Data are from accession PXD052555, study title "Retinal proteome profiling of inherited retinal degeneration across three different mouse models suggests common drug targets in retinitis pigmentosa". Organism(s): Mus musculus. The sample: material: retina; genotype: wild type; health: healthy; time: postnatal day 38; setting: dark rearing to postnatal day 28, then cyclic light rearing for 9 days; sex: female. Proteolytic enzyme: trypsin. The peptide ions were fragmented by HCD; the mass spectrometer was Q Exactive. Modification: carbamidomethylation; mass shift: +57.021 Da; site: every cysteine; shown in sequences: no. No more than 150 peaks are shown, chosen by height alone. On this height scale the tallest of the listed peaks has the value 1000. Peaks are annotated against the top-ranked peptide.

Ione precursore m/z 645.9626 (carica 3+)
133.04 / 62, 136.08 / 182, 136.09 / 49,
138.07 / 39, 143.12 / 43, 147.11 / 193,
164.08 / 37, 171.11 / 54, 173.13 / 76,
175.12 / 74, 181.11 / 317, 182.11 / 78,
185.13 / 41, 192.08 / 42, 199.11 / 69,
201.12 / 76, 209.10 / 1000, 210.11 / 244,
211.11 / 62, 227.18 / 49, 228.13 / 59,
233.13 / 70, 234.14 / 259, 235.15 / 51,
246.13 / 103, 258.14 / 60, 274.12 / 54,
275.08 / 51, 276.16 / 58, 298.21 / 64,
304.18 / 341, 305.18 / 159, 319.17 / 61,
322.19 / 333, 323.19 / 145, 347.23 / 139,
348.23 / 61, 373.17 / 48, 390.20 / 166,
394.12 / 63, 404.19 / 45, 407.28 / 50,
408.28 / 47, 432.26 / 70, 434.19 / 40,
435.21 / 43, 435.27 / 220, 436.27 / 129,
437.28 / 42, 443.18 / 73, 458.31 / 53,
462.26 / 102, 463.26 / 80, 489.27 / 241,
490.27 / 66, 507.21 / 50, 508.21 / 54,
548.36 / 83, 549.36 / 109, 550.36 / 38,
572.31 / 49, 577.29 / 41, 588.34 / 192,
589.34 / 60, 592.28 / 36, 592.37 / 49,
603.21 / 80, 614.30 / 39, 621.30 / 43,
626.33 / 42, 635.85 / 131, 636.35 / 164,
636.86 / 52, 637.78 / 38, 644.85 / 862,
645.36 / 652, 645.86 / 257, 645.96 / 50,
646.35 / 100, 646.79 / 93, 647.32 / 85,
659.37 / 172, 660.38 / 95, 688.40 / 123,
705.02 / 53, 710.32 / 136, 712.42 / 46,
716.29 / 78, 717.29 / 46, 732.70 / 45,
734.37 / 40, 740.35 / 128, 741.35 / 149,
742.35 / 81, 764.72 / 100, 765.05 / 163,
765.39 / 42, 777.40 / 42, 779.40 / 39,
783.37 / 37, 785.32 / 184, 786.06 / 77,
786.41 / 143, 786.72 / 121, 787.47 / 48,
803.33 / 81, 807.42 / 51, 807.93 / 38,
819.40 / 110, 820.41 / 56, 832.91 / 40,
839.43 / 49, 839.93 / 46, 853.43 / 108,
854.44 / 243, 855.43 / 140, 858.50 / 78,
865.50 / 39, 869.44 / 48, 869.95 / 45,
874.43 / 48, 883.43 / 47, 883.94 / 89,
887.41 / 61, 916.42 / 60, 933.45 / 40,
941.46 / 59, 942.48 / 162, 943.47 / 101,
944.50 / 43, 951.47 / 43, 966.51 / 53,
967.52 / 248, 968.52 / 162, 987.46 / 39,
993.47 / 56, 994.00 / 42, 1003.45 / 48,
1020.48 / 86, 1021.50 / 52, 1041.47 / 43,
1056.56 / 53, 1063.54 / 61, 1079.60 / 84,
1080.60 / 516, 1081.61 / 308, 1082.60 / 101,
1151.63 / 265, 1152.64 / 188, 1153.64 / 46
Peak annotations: 133.04 -> a1; 147.11 -> y1; 258.14 -> y2-H2O; 276.16 -> y2; 373.17 -> y3-NH3; 390.20 -> y3; 489.27 -> y4; 490.27 -> y4 M+1; 588.34 -> y5; 589.34 -> y5 M+1; 603.21 -> b5; 645.96 -> parent 3+; 659.37 -> y6; 660.38 -> y6 M+1; 716.29 -> b6; 717.29 -> b6 M+1; 785.32 -> b7-H2O; 803.33 -> b7; 819.40 -> y7; 820.41 -> y7 M+1; 916.42 -> b8; 933.45 -> y8; 1003.45 -> b9; 1020.48 -> y9
Proposed peptide: CPTDELSLSNCAVVNEK
Confidence: confident
PTMs: only the fixed ones | Monoisotopic mass: 1934.8714 Da | Share of listed intensity explained: 14% | Backbone bonds with an ion: 12 of 16 | Protein match: Vesicle-fusing ATPase (Nsf, P46460) | Protein positions: 11-27 | Protein's organism: Mus musculus